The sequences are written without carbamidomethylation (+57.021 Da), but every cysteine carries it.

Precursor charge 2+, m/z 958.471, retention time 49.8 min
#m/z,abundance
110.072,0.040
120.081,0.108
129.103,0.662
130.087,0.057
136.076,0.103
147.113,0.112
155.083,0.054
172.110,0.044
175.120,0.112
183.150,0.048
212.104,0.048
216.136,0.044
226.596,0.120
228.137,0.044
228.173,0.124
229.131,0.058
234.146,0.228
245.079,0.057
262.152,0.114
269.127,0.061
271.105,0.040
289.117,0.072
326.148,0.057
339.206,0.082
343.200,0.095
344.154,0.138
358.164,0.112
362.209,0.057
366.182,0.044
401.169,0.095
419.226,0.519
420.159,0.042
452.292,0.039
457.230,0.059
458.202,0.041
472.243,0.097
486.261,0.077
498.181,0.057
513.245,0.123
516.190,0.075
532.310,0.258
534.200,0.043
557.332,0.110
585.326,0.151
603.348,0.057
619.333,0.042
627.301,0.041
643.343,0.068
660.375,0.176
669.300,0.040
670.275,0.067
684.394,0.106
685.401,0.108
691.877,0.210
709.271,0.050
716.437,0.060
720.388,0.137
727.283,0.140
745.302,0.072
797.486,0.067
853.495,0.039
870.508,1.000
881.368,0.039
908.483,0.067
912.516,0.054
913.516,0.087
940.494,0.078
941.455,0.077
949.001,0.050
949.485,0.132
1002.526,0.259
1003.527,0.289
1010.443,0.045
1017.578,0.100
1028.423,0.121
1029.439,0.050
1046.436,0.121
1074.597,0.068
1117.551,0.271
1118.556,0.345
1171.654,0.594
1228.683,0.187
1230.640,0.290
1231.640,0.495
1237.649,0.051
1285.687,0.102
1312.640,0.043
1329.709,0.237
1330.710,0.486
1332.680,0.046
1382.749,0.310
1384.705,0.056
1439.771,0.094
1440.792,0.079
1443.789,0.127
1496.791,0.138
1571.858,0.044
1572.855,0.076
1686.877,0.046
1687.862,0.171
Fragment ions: y1 +K = 147.113, y2 +S = 234.146, y3 +Q = 362.209, y4 +G = 419.226, y5 +I = 532.310, y6 +Q = 660.375, y8 +PL = 870.508, y9 +F = 1017.578, y10 +G = 1074.597, y11 +P = 1171.654, y12 +G = 1228.683, y13 +G = 1285.687, y14 +P = 1382.749, y14++ = 691.877, y15 +G = 1439.771, y15++ = 720.388, y16 +G = 1496.791, b4 = 289.117, b5 +M = 420.159, b7 +GG = 534.200, b10 +PGG = 745.302, b13 +PGF = 1046.436, y1-H2O = 129.103, y1-NH3 = 130.087, y2-H2O = 216.136, b4-H2O = 271.105, b7-H2O = 516.190, b10-H2O = 727.283, b12-H2O = 881.368, b13-H2O = 1028.423, internal GP = 155.083, internal GGP = 212.104, internal GGPG = 269.127, internal PLQ = 339.206, internal PLQI = 452.292, internal PGGPGF = 513.245, imm. F = 120.081
Possible identities:
- SSGGMGGPGGPGFPLQIGQSK [near certain]
Modifications: none | Formula: C82H130N24O27S | Theoretical neutral mass: 1914.9258 Da | Share of listed intensity explained: 48% | Bond coverage: 16 of 20 | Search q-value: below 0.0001 | Stretches of unproven order: S1-G4, P14-L15

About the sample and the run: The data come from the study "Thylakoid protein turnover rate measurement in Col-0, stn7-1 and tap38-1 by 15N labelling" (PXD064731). The biological material was derived from Arabidopsis thaliana. The sample: strain: Col-0; genotype: wild type; treatment: 15N metabolic labelling. Proteolytic enzyme: trypsin. Setup: Orbitrap Exploris 240, HCD.